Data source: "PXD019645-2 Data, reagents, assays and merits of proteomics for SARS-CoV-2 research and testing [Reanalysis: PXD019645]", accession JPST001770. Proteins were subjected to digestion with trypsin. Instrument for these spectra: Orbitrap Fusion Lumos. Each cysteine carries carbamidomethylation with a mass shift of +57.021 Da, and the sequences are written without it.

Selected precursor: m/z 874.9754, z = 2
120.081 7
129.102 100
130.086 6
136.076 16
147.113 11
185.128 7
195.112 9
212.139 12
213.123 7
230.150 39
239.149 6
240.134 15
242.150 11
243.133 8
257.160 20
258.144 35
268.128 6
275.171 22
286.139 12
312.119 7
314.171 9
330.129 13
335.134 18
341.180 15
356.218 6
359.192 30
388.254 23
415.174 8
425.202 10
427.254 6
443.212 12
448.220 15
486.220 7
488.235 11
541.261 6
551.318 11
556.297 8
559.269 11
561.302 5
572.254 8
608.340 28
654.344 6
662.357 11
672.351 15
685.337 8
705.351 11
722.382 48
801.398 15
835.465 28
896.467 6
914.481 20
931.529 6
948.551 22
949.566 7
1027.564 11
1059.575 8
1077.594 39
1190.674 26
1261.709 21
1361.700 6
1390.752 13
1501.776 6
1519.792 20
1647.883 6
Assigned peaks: y1-H2O at 129.102; y1-NH3 at 130.086; immonium Y at 136.076; y1 at 147.113; int. AL at 185.128; b2-H2O at 212.139; b2-NH3 at 213.123; b2 at 230.150; int. IQ at 242.150; int. LE at 243.133; y2-H2O at 257.160; y2-NH3 at 258.144; y2 at 275.171; int. EEA-H2O at 312.119; int. EAL at 314.171; int. EEA at 330.129; int. NGY at 335.134; b3-H2O at 341.180; int. LEL at 356.218; b3 at 359.192; y3 at 388.254; int. ALEL at 427.254; int. EEAL at 443.212; int. INGY at 448.220; b4 at 488.235; b5-H2O at 541.261; y4 at 551.318; b5 at 559.269; y5 at 608.340; b6-H2O at 654.344; b6 at 672.351; y6-NH3 at 705.351; y6 at 722.382; b7 at 801.398; y7 at 835.465; b8-H2O at 896.467; b8 at 914.481; y8-NH3 at 931.529; y8 at 948.551; b9 at 1027.564; y9-H2O at 1059.575; y9 at 1077.594; y10 at 1190.674; y11 at 1261.709; b12 at 1361.700; y12 at 1390.752; y13-H2O at 1501.776; y13 at 1519.792; y14 at 1647.883
Likeliest peptide: TKEEALELINGYIQK 99%
Modified residues: none
Monoisotopic mass: 1747.9356 Da
Intensity explained: 87%
Bonds covered: 14 of 14
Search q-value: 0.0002
Order not shown by the fragments: none